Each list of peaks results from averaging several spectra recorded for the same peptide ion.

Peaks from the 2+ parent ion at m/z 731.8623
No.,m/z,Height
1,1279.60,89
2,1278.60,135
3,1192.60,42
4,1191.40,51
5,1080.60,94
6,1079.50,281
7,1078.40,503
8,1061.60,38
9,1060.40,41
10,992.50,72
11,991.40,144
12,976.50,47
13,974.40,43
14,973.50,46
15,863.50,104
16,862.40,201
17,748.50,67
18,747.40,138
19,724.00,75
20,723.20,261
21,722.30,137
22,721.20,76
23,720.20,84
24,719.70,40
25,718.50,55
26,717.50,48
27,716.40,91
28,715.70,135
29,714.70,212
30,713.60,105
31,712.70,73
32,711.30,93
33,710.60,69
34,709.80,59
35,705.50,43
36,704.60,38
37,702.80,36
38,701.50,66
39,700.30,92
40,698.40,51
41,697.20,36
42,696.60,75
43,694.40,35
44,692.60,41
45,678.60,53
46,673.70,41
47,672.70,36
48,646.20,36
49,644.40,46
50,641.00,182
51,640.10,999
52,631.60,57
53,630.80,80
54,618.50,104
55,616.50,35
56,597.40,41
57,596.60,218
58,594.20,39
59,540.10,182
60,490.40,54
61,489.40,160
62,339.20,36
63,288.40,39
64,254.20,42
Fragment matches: [(489.40, "y3"), (618.50, "y4"), (747.40, "y5"), (862.40, "y6"), (991.40, "y7"), (1078.40, "y8"), (540.10, "y8(2+)"), (596.60, "y9(2+)"), (1278.60, "y10"), (640.10, "y10(2+)"), (696.60, "y11(2+)"), (716.40, "b7"), (973.50, "y7-H2O"), (1060.40, "y8-H2O"), (254.20, "b3-H2O"), (698.40, "b7-H2O"), (723.20, "prec-H2O(2+)"), (490.40, "y3+i"), (717.50, "b7+i"), (748.50, "y5+i"), (863.50, "y6+i"), (992.50, "y7+i"), (1079.50, "y8+i"), (1279.60, "y10+i")]
Putative peptide: AISISEDEEWKR
Posterior probability: 99%
Other candidates: none in contention
Elemental formula: C63H99N17O23
Explained intensity: 61%
Backbone bonds with an ion: 9 of 11

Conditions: The origin of the sample is Rattus norvegicus. MS2 fragmentation method: CID. Expect fragment mass errors of up to 0.5 m/z.